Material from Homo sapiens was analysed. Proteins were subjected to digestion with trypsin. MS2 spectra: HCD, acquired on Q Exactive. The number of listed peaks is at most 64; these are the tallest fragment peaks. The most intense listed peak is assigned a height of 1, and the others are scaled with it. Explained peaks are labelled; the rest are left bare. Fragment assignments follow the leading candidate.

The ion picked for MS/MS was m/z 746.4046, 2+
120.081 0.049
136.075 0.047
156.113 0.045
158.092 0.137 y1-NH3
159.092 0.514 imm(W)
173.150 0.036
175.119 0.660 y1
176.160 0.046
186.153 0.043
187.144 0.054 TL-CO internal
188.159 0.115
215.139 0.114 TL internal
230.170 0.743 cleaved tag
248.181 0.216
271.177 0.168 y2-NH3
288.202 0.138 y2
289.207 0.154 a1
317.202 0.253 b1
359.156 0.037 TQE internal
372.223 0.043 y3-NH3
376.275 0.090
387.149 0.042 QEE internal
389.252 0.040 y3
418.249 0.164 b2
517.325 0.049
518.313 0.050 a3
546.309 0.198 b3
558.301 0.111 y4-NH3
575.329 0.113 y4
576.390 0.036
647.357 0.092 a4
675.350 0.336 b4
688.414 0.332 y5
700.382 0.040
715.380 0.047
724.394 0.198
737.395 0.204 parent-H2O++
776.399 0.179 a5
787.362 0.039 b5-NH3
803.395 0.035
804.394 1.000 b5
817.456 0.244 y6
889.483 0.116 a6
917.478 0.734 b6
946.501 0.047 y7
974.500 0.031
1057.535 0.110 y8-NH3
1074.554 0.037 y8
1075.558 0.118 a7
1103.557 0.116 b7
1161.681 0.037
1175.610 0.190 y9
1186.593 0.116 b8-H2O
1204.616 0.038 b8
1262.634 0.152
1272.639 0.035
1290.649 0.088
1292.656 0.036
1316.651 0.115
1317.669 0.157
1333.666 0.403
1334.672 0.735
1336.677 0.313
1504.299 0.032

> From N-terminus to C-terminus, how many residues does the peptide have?
A total of 10 residues.

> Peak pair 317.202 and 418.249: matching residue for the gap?
Peak-to-peak difference 101.047; matches threonine (T), residue mass 101.048.

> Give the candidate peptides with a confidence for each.
[+229.1629]-STQEEIWTLR
How sure: very high

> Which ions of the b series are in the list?
b1, b2, b3, b4, b5, b6, b7 and b8.

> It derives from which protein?
Periplakin (PPL, O60437), residues 915 to 924.